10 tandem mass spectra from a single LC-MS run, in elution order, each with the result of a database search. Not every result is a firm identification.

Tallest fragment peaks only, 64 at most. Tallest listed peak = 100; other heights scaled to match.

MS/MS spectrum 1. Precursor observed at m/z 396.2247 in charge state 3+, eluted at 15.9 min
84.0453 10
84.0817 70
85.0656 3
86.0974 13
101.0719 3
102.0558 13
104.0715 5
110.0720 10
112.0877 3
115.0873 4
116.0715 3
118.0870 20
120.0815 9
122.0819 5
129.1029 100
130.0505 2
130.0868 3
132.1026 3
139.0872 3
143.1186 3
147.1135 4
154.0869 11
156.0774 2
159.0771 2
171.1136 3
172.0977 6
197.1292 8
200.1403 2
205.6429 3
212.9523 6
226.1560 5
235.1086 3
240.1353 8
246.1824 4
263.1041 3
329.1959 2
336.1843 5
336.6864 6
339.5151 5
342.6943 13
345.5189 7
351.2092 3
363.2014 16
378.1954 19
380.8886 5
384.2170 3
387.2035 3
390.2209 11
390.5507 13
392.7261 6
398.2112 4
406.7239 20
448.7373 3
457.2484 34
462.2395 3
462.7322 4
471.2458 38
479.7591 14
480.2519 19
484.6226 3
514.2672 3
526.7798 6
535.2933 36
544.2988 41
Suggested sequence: RLREEQEKV
Confidence: secure
Peaks accounted for:
mz,ion
84.08,Imm-K-NH3
471.25,b7(2+)
535.29,b8(2+)
118.09,y1
406.72,b6(2+)
102.06,Imm-E
390.55,p-NH3(3+)
86.10,Imm-L/I
342.69,b5(2+)
390.22,p-H2O(3+)
84.05,Imm-E-H2O
526.78,b8-NH3(2+)
462.73,b7-NH3(2+)
398.21,b6-NH3(2+)
246.18,y2
112.09,Imm-R-NH3
462.24,b7-H2O(2+)
101.07,Imm-Q

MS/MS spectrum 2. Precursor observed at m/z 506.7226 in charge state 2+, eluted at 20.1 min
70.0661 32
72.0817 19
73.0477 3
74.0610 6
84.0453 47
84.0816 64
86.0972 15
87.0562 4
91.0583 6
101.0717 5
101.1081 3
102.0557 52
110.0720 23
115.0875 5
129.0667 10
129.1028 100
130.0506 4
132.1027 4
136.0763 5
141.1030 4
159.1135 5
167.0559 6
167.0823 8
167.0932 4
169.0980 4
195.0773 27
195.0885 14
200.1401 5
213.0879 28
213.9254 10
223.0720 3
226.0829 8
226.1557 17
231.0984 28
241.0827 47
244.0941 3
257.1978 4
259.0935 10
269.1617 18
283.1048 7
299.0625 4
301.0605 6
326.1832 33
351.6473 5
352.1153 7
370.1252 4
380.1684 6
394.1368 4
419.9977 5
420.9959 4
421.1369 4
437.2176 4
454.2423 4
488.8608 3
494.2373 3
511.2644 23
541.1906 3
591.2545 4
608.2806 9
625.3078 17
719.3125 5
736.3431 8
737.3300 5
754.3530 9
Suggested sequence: EEENGQGHL
Confidence: secure
Peaks accounted for:
mz,ion
102.06,a1
241.08,b2-H2O
84.05,Imm-E-H2O
326.18,y3
231.10,a2
511.26,y5
110.07,Imm-H
269.16,y2
625.31,y6
86.10,Imm-L/I
259.09,b2
754.35,y7
608.28,y6-NH3
736.34,y7-H2O
380.17,internal GQGH
737.33,y7-NH3
101.07,Imm-Q
370.13,b3-H2O
437.22,y4-NH3
132.10,y1
87.06,Imm-N
454.24,y4
494.24,y5-NH3
541.19,b5-H2O

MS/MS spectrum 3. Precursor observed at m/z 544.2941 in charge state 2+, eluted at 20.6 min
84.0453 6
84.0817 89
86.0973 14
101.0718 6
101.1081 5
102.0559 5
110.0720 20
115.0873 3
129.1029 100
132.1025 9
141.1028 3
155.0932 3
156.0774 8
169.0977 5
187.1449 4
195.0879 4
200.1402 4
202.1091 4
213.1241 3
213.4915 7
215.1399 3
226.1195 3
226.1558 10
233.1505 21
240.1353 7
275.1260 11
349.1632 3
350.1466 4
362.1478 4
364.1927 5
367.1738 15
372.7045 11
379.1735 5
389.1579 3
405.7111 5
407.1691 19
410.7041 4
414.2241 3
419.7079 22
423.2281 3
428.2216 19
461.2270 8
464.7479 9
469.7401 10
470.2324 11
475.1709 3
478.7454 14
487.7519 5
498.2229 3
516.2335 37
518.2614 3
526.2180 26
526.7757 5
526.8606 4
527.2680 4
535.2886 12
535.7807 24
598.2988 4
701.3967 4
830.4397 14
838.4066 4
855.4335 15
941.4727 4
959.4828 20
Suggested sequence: KEERSPQTL
Confidence: secure
Peaks accounted for:
mz,ion
84.08,Imm-K-NH3
535.78,p-NH3(2+)
419.71,b7-NH3(2+)
233.15,y2
959.48,y8
428.22,b7(2+)
855.43,b7
478.75,b8(2+)
830.44,y7
86.10,Imm-L/I
535.29,p-H2O(2+)
470.23,b8-NH3(2+)
469.74,b8-H2O(2+)
132.10,y1
240.14,b2-H2O
84.05,Imm-E-H2O
101.07,Imm-Q
101.11,a1
364.19,b6(2+)
102.06,Imm-E
838.41,b7-NH3
701.40,y6
941.47,y8-H2O
215.14,y2-H2O

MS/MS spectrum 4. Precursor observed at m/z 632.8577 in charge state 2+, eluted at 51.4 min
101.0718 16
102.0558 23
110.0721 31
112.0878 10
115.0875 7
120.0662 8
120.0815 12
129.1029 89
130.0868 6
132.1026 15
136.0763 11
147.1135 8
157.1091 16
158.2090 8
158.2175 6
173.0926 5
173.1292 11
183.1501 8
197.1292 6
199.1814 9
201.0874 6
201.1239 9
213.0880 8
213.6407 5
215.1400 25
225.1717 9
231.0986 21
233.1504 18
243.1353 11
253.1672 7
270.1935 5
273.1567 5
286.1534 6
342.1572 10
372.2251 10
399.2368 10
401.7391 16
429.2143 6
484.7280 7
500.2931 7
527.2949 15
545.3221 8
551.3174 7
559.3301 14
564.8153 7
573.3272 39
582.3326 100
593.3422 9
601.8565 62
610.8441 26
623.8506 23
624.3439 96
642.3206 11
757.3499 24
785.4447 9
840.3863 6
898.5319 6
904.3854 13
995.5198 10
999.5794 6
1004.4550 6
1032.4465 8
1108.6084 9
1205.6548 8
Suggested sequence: RLFQTRLTET
Confidence: secure
Peaks accounted for:
mz,ion
624.34,p-NH3(2+)
573.33,b9(2+)
102.06,y1-H2O
623.85,p-H2O(2+)
231.10,y2-H2O
101.07,Imm-Q
401.74,b6(2+)
120.08,Imm-F
112.09,Imm-R-NH3
995.52,y8
785.44,b6-NH3
1108.61,y9
120.07,y1
545.32,b4
564.82,b9-NH3(2+)
500.29,b8-NH3(2+)
253.17,b2-NH3
898.53,b7-NH3
999.58,b8-NH3
270.19,b2

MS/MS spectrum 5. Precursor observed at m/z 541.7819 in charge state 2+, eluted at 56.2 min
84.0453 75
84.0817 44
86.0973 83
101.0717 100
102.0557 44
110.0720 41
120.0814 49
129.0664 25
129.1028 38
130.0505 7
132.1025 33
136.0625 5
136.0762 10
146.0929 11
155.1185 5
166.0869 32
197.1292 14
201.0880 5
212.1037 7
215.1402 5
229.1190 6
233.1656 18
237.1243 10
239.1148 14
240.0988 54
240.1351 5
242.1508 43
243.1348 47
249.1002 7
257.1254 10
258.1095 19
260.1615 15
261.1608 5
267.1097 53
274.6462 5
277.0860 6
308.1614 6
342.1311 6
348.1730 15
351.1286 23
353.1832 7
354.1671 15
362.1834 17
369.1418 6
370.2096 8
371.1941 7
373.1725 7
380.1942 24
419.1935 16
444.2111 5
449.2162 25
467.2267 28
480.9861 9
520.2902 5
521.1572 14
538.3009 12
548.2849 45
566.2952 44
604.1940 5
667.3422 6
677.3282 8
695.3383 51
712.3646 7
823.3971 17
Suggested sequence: HELSVEQQL
Confidence: secure
Peaks accounted for:
mz,ion
101.07,Imm-Q
86.10,Imm-L/I
84.05,Imm-E-H2O
240.10,internal EQ-H2O
267.11,b2
695.34,b6
243.13,y2-NH3
548.28,b5-H2O
566.30,b5
102.06,Imm-E
242.15,y2-H2O
110.07,Imm-H
132.10,y1
467.23,b4
449.22,b4-H2O
380.19,b3
258.11,internal EQ
362.18,b3-H2O
823.40,b7
260.16,y2
348.17,b6(2+)
239.11,a2
538.30,a5
257.13,internal QQ
370.21,y3-H2O
677.33,b6-H2O
371.19,y3-NH3
249.10,b2-H2O
229.12,internal VE
667.34,a6
274.65,b5-H2O(2+)
444.21,internal SVEQ

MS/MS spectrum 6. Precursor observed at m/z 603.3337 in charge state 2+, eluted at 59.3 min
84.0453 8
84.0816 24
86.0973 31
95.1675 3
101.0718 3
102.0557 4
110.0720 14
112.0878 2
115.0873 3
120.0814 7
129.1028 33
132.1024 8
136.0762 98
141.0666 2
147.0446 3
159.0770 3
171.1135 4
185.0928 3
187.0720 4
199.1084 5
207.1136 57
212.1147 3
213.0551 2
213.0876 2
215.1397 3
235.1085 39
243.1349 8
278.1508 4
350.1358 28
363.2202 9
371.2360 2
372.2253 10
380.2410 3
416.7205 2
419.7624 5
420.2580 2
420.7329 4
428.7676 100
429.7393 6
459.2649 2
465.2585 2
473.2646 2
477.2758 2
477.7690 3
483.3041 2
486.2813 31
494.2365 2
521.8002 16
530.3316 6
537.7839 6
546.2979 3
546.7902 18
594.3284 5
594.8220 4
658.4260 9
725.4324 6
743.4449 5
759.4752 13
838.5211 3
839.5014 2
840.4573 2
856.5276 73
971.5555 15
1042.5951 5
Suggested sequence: YADPTKRLEL
Confidence: secure
Peaks accounted for:
mz,ion
428.77,y7(2+)
136.08,Imm-Y
856.53,y7
207.11,a2
235.11,b2
486.28,y8(2+)
86.10,Imm-L/I
350.14,b3
84.08,Imm-K-NH3
521.80,y9(2+)
971.56,y8
759.48,y6
658.43,y5
243.13,y2-H2O
132.10,y1
84.05,Imm-E-H2O
537.78,b9(2+)
725.43,internal PTKRLE
530.33,y4
594.33,p-H2O(2+)
1042.60,y9
419.76,y7-H2O(2+)
199.11,internal PT
187.07,internal AD
102.06,Imm-E
171.11,internal PT-CO
594.82,p-NH3(2+)
185.09,internal DP-CO
380.24,y6(2+)
477.77,y8-NH3(2+)
838.52,y7-H2O
159.08,internal AD-CO
420.26,y7-NH3(2+)
839.50,y7-NH3
371.24,y6-H2O(2+)
477.28,y8-H2O(2+)
213.09,internal DP
483.30,internal PTKR
112.09,Imm-R-NH3
416.72,b7(2+)
473.26,b8(2+)

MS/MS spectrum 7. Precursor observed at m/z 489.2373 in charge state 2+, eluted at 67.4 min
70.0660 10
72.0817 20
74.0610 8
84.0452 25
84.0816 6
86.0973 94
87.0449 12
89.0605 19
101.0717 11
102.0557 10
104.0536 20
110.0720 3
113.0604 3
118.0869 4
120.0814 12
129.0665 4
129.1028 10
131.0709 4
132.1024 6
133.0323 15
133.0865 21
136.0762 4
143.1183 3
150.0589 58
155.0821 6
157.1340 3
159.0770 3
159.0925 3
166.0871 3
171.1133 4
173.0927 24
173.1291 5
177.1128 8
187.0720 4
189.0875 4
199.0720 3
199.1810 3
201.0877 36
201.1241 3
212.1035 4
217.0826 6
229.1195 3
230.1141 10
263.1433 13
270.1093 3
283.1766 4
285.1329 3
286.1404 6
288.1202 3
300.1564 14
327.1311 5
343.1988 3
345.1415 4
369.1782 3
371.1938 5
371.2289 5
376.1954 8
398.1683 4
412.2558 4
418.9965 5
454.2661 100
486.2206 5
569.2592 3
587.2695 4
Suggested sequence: AEVADTQLM
Confidence: probable
Peaks accounted for:
mz,ion
86.10,Imm-L/I
150.06,y1
201.09,b2
84.05,Imm-E-H2O
173.09,a2
72.08,Imm-V
104.05,Imm-M
300.16,b3
263.14,y2
101.07,Imm-Q
230.11,internal TQ
102.06,Imm-E
74.06,Imm-T
286.14,internal VAD
217.08,internal DT
371.19,b4
486.22,b5
327.13,internal DTQ-H2O
587.27,b6
345.14,internal DTQ
212.10,internal TQ-H2O
187.07,internal AD
171.11,internal VA
189.09,internal DT-CO
288.12,internal ADT
159.08,internal AD-CO
569.26,b6-H2O
229.12,internal EV
201.12,internal EV-CO
270.11,internal ADT-H2O
143.12,internal VA-CO
199.07,internal DT-H2O
343.20,a4

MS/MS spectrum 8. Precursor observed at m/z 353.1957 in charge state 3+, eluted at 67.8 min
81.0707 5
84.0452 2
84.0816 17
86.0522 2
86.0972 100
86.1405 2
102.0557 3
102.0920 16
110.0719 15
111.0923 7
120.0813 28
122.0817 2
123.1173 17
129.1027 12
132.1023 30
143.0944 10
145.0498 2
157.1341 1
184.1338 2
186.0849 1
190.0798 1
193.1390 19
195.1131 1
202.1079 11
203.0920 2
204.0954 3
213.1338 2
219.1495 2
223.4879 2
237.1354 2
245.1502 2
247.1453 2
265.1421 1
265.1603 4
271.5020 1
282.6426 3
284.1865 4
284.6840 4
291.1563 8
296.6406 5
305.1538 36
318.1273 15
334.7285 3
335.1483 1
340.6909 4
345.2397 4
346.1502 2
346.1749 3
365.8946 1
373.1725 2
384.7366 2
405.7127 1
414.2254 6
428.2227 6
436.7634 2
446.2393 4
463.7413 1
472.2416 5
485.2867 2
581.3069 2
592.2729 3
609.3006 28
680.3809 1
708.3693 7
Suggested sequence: KEDVHVFAL
Confidence: secure
Peaks accounted for:
mz,ion
86.10,Imm-L/I
305.15,b5(2+)
132.10,y1
120.08,Imm-F
609.30,b5
84.08,Imm-K-NH3
110.07,Imm-H
708.37,b6
428.22,b7(2+)
472.24,b4
296.64,b5-NH3(2+)
592.27,b5-NH3
346.17,b6-NH3(2+)
102.06,Imm-E
581.31,a5
237.14,internal VH
84.05,Imm-E-H2O
219.15,internal VF-CO
373.17,b3
247.15,internal VF
463.74,b8(2+)

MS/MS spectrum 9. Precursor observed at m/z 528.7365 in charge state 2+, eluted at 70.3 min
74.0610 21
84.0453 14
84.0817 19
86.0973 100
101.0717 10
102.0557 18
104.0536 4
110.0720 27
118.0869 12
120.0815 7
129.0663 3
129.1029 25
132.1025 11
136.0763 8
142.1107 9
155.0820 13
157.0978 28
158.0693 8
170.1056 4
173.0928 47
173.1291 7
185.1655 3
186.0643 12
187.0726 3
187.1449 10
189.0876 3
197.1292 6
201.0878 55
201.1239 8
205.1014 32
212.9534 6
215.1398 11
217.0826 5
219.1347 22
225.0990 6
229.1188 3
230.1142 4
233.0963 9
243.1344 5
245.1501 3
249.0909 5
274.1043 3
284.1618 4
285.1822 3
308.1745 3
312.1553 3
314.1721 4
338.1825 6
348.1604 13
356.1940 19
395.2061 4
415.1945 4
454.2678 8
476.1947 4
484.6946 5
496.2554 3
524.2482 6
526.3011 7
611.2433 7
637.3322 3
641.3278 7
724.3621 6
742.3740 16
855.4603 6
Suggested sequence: TMEDTLM(ox)TV
Confidence: uncertain
Next best: TM(ox)EDTLMTV, uncertain
Too few site-determining ions to place the modification firmly.
Peaks accounted for for the leading candidate:
mz,ion
86.10,Imm-L/I
205.10,a2
219.13,y2
74.06,a1
102.06,Imm-E
84.05,Imm-E-H2O
348.16,y3-H2O
118.09,y1
233.10,b2
201.12,y2-H2O
104.05,Imm-M

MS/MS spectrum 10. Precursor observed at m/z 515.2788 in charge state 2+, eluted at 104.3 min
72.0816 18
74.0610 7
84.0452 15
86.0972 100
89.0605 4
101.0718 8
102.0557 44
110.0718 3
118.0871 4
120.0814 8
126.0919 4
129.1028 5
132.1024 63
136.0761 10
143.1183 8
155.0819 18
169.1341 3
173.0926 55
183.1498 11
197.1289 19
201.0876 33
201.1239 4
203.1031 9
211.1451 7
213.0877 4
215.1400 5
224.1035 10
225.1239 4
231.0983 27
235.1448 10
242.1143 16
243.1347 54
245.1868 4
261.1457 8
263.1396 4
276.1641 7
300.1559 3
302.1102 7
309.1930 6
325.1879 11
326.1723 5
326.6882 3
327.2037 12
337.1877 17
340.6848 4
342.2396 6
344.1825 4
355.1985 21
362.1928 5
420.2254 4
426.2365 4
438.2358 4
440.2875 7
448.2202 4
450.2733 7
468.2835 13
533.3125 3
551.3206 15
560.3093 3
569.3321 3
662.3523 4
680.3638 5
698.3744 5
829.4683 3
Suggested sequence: AEPGSILTEL
Confidence: probable
Peaks accounted for:
mz,ion
86.10,Imm-L/I
132.10,y1
173.09,a2
243.13,y2-H2O
102.06,Imm-E
201.09,b2
231.10,internal TE
355.20,internal PGSI
197.13,internal LT-H2O
155.08,internal PG
242.11,internal PGS
84.05,Imm-E-H2O
468.28,internal PGSIL
224.10,internal PGS-H2O
203.10,internal TE-CO
261.15,y2
74.06,Imm-T
215.14,internal LT
362.19,y3
213.09,internal TE-H2O
344.18,y3-H2O
201.12,internal SI
569.33,internal PGSILT
829.47,y8

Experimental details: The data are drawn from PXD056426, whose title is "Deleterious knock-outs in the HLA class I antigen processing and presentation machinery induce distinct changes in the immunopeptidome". The sample was obtained from Homo sapiens. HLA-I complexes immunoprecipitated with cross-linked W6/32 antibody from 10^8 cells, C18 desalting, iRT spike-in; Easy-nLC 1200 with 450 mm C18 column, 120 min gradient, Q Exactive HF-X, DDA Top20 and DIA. Conditions of this sample: strain: HAP1; material: cultured cells; extract: HLA class I immunopeptides (W6/32 immunoprecipitation). Undigested sample; no protease applied. Fragmentation | HCD.